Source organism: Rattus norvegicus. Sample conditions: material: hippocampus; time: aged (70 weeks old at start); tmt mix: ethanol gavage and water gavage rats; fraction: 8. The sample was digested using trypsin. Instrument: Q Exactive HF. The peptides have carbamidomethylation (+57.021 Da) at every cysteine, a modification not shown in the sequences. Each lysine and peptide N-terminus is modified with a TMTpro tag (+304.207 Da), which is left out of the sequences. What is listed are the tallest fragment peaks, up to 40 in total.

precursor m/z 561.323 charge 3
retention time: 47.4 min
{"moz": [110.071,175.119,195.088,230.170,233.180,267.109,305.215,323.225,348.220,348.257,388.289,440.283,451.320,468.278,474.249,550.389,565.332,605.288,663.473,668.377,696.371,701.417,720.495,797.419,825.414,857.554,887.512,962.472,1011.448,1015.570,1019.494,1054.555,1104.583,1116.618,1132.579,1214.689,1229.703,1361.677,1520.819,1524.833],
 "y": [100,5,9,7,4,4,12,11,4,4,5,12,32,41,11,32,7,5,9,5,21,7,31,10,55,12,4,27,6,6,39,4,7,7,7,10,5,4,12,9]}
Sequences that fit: {"YPMEHGIVK": "99%"}
Mods: only the fixed ones | Chemical formula: C65[13C]14H126N14[15N]4O19S | Share of listed intensity explained: 80% | Cleavages seen: 8 of 8 | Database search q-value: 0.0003 | Measured neutral mass: 1680.947 Da | Order not shown by the fragments: none
Interpreted peaks:
m/z 110.071: immonium H
m/z 825.414: b4
m/z 468.278: b1
m/z 1019.494: b6
m/z 451.320: y1
m/z 550.389: y2
m/z 720.495: y4
m/z 962.472: b5
m/z 696.371: b3
m/z 857.554: y5
m/z 305.215: whole tag
m/z 440.283: a1
m/z 1214.689: y8
m/z 797.419: a4
m/z 663.473: y3
m/z 195.088: int HG
m/z 1104.583: a7
m/z 1132.579: b7
m/z 565.332: b2
m/z 668.377: a3
m/z 267.109: int EH